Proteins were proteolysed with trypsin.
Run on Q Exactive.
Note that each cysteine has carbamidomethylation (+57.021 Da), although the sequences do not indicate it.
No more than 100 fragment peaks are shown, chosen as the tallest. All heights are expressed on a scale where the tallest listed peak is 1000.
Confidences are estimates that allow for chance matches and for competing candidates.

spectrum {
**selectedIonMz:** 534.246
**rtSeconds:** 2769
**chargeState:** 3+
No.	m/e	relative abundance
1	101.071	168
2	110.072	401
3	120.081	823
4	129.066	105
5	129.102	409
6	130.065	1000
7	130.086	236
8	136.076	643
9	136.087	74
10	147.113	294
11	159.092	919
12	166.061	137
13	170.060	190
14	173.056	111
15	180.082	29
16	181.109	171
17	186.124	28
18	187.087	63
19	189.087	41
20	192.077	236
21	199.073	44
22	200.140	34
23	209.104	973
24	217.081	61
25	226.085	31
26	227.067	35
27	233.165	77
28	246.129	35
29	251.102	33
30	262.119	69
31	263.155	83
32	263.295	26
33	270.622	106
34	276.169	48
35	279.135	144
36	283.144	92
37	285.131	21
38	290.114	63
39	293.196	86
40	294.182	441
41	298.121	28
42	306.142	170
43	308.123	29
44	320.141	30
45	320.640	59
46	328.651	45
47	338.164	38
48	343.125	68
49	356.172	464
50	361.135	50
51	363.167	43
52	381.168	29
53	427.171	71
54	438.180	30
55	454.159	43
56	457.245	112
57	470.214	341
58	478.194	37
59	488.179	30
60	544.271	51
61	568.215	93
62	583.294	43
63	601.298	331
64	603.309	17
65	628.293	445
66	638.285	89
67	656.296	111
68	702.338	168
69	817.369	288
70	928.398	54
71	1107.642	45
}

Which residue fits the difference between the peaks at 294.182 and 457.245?
Between the peaks lies a gap of 163.063, matching tyrosine (Y), for which the residue mass is 163.063.

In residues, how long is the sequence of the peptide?
It has 13 residues.

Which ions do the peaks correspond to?
147.11 is y1 +K, 294.18 is y2 +F, 457.25 is y3 +Y, 601.30 is y5 +GS, 817.37 is y7 +DT, 209.10 is b2 +AH, 356.17 is b3 +F, 470.21 is b4 +N, 656.30 is b5 +W, 328.65 is b5(2+), 129.10 is y1-H2O, 130.09 is y1-NH3, 276.17 is y2-H2O, 928.40 is y8-NH3, 338.16 is b3-H2O, 638.29 is b5-H2O, 320.14 is b5-NH3(2+), 181.11 is a2, 189.09 is internal DT-CO, 199.07 is internal DT-H2O, 217.08 is internal DT, 251.10 is internal SY, 262.12 is internal FN, 290.11 is internal GSY-H2O, 308.12 is internal GSY, 361.14 is internal DTGS, 101.07 is Q immonium, 110.07 is H immonium, 120.08 is F immonium, 136.08 is Y immonium, 159.09 is W immonium

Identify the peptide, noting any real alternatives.
AHFNWQDTGSYFK
Assignment confidence: very high

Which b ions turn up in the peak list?
b2, b3, b4 and b5.

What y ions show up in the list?
y1, y2, y3, y5 and y7.

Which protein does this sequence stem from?
Aminotransferase (TPE_1960, S6A8U4, Treponema pedis), residues 181 to 193.

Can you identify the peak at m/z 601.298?
The signal at m/z 601.298 is annotated y5: the last 5 residues (GSYFK), charge 1+.